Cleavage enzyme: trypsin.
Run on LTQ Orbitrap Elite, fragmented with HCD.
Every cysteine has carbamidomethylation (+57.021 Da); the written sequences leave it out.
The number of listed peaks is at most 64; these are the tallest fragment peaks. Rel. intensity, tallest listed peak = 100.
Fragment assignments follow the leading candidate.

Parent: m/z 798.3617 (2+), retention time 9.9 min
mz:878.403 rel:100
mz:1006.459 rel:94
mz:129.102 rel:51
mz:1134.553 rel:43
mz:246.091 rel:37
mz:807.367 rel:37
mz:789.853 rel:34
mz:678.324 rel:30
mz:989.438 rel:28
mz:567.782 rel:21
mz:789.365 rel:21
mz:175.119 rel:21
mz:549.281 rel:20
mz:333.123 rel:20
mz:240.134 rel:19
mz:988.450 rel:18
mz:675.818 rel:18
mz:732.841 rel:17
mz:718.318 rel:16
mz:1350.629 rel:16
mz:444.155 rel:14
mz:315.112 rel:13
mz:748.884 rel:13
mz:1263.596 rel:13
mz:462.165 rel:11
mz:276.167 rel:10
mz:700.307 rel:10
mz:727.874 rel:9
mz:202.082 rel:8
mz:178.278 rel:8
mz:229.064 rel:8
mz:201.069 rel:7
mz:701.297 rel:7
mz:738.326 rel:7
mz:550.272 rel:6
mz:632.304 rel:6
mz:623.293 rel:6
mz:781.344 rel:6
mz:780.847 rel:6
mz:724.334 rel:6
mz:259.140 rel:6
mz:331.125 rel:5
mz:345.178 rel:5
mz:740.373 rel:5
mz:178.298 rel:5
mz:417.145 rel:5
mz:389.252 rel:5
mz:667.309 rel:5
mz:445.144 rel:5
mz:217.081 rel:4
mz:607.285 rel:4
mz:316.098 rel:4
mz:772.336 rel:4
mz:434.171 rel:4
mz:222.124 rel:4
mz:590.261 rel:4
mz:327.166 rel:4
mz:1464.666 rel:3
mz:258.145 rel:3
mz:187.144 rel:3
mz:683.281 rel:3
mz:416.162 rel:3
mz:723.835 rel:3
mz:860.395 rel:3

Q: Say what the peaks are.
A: y7 = 878.403, y8 = 1006.459, y9 = 1134.553, b2 = 246.091, y6 = 807.367, p-NH3^2 = 789.853, y5 = 678.324, y8-NH3 = 989.438, y9^2 = 567.782, y1 = 175.119, y4 = 549.281, b3 = 333.123, internal-EK-H2O = 240.134, y8-H2O = 988.450, y11^2 = 675.818, y12^2 = 732.841, b6 = 718.318, y11 = 1350.629, b4-H2O = 444.155, b3-H2O = 315.112, y10 = 1263.596, b4 = 462.165, y2 = 276.167, b6-H2O = 700.307, internal-NS = 202.082, b2-NH3 = 229.064, b6-NH3 = 701.297, y10^2 = 632.304, y10-H2O^2 = 623.293, y12-NH3^2 = 724.334, y2-NH3 = 259.140, internal-NSE = 331.125, internal-SEK = 345.178, y3 = 389.252, y11-NH3^2 = 667.309, internal-SE = 217.081, b3-NH3 = 316.098, b7-NH3 = 772.336, a4 = 434.171, b5 = 590.261, internal-SEK-H2O = 327.166, y12 = 1464.666, internal-EK = 258.145, y12-H2O^2 = 723.835, y7-H2O = 860.395

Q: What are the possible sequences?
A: MNSEKQAEECITR 0.99

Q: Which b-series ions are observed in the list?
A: b2, b3, b4, b5 and b6.